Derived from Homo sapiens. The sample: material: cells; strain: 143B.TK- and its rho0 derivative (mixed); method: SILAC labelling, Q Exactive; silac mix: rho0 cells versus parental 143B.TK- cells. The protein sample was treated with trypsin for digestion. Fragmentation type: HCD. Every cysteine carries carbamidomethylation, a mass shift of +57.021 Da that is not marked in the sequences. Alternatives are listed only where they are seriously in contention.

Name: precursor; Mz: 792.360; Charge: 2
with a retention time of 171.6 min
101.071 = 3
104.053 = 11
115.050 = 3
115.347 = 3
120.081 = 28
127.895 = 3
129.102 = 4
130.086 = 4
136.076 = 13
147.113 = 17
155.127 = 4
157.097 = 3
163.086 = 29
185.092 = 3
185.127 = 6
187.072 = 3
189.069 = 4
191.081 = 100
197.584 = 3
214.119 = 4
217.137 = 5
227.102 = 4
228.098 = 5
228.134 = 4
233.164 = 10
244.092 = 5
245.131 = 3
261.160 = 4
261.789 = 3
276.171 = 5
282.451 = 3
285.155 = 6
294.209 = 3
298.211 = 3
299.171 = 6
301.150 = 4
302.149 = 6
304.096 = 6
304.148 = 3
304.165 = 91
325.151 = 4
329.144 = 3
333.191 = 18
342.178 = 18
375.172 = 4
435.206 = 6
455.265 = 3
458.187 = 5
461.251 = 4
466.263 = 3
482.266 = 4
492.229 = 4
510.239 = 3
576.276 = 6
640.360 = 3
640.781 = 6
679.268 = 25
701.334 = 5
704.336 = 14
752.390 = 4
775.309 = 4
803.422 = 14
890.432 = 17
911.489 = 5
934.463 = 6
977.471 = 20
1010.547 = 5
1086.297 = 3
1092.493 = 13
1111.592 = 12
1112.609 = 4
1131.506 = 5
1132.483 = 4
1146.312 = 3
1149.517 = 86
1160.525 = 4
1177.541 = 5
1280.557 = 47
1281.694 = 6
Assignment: [Carbamyl]-FIMGDSSVQDQWK 99%
Modifications: carbamylation on the N-terminus
Chemical formula: C69H102N18O23S
Calculated monoisotopic mass: 1582.7086 Da
Share of listed intensity explained: 68%
Residues whose order the peaks leave open: S7-V8
Matched peaks:
147.113 → y1
333.191 → y2
461.251 → y3
576.276 → y4
704.336 → y5
890.432 → y7
977.471 → y8
1092.493 → y9
1149.517 → y10
1280.557 → y11
640.781 → y11++
191.081 → b1
304.165 → b2
435.206 → b3
492.229 → b4
129.102 → y1-H2O
130.086 → y1-NH3
1131.506 → y10-H2O
1132.483 → y10-NH3
163.086 → a1
276.171 → a2
189.069 → internal MG
217.137 → internal IM-CO
228.134 → internal VQ
244.092 → internal QD
245.131 → internal IM
304.096 → internal MGD
101.071 → immonium Q
104.053 → immonium M
120.081 → immonium F